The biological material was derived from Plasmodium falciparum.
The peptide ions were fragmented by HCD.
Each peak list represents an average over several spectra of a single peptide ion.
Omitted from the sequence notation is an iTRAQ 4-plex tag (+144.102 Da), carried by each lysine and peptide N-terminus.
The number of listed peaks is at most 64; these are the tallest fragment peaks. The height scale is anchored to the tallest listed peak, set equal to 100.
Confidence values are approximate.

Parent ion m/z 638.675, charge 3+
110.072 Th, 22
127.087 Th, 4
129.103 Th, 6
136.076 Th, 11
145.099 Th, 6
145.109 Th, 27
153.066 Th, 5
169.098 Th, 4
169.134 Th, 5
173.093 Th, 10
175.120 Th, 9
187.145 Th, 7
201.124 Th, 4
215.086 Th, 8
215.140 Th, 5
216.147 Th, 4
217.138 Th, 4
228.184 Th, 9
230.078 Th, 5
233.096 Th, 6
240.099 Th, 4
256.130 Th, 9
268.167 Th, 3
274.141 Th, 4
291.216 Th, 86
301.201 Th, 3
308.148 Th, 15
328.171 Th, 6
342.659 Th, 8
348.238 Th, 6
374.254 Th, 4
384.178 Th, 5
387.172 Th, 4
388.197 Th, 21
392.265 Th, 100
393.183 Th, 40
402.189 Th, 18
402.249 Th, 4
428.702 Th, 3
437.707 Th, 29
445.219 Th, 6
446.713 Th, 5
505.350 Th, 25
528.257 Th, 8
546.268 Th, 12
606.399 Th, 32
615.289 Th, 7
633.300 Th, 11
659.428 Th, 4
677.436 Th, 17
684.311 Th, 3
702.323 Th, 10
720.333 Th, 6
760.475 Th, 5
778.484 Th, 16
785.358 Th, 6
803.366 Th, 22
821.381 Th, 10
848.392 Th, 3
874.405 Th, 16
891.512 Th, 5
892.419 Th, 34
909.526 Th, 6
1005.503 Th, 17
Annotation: 291.216 y1, 392.265 y2, 505.350 y3, 606.399 y4, 677.436 y5, 778.484 y6, 909.526 y7, 216.147 b1, 388.197 b3, 445.219 b4, 546.268 b5, 633.300 b6, 720.333 b7, 821.381 b8, 892.419 b9, 1005.503 b10, 374.254 y2-18, 659.428 y5-18, 760.475 y6-18, 891.512 y7-18, 528.257 b5-18, 615.289 b6-18, 702.323 b7-18, 803.366 b8-18, 874.405 b9-18, 145.099 TA-28 internal, 173.093 TA internal, 187.145 TI-28 internal, 215.086 MT-18 internal, 215.140 TI internal, 230.078 GDG internal, 233.096 MT internal, 256.130 TAT-18 internal, 274.141 TAT internal, 145.109 whole tag
Suggested sequence: AGDGTSSTALMTATITK (0.99)
Molecular formula: C74[13C]6H140N20[15N]2O29S; Theoretical neutral mass: 1913.0019 Da; Matched intensity: 70%; Residues the ladder does not order: G2-D3